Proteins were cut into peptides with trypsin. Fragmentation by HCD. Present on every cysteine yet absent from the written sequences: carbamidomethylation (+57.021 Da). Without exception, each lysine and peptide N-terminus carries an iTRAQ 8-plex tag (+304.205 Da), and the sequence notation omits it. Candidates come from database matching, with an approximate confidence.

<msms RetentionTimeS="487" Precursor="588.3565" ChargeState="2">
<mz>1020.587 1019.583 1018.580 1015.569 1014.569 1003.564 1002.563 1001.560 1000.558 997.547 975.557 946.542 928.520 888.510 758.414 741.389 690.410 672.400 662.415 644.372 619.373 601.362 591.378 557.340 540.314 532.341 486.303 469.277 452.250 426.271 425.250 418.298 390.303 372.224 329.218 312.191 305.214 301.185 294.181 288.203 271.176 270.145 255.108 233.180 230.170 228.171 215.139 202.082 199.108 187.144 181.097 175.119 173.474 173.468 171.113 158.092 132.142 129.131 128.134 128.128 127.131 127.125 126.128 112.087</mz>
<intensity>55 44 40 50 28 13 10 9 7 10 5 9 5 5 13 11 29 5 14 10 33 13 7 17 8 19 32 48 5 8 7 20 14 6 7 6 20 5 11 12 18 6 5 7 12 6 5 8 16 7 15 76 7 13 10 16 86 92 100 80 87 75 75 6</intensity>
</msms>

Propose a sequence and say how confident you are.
{"LNSAPTLR": "99%"}

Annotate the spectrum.
112.087 -> R-17 immonium, 158.092 -> y1-17, 175.119 -> y1, 270.145 -> int. APT, 271.176 -> y2-17, 288.203 -> y2, 294.181 -> int. PTL-18, 305.214 -> intact tag, 312.191 -> int. PTL, 372.224 -> y3-17, 390.303 -> a1, 418.298 -> b1, 469.277 -> y4-17, 486.303 -> y4, 532.341 -> b2, 540.314 -> y5-17, 557.340 -> y5, 591.378 -> a3, 601.362 -> b3-18, 619.373 -> b3, 644.372 -> y6, 662.415 -> a4, 672.400 -> b4-18, 690.410 -> b4, 741.389 -> y7-17, 758.414 -> y7, 888.510 -> b6

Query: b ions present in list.
b1, b2, b3, b4 and b6.

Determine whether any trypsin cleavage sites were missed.
It has none.

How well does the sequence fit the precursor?
That is an error of +0.7 ppm, since the calculated m/z is 588.3561.

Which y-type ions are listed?
y1, y2, y4, y5, y6 and y7.